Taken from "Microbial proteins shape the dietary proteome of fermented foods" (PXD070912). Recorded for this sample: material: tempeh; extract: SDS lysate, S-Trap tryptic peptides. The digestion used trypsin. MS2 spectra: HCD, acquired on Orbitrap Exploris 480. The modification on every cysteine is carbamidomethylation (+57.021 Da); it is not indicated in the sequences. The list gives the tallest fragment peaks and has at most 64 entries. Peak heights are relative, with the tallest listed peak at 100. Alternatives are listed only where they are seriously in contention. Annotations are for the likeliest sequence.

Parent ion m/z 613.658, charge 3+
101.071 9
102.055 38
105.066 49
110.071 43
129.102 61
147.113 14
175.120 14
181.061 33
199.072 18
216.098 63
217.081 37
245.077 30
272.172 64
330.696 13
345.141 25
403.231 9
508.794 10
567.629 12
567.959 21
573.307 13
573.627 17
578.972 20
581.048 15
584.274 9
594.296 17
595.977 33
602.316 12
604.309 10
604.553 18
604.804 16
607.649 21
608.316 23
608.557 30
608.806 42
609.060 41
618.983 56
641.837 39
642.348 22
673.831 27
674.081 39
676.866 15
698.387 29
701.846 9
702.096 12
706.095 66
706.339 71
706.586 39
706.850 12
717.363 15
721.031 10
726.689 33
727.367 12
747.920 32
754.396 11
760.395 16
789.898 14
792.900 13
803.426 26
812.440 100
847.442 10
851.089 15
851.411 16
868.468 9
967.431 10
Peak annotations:
812.440 → y14(2+)
216.098 → b2
129.102 → y1-H2O
110.071 → H immonium
641.837 → y11(2+)
102.055 → E immonium
747.920 → y13(2+)
698.387 → y12(2+)
803.426 → y14-H2O(2+)
345.141 → b3
607.649 → prec-H2O(3+)
199.072 → b2-NH3
760.395 → y7
147.113 → y1
789.898 → b14(2+)
573.307 → y10(2+)
754.396 → b13(2+)
508.794 → y9(2+)
403.231 → y4
101.071 → Q immonium
Proposed peptide: SQEVIHEKKDEIAANK (near certain, 99%)
PTMs: none
Chemical formula: C78H131N23O28
Theoretical neutral mass: 1837.9534 Da
Cleavages seen: 11 of 15
Observed mass: 1837.952 Da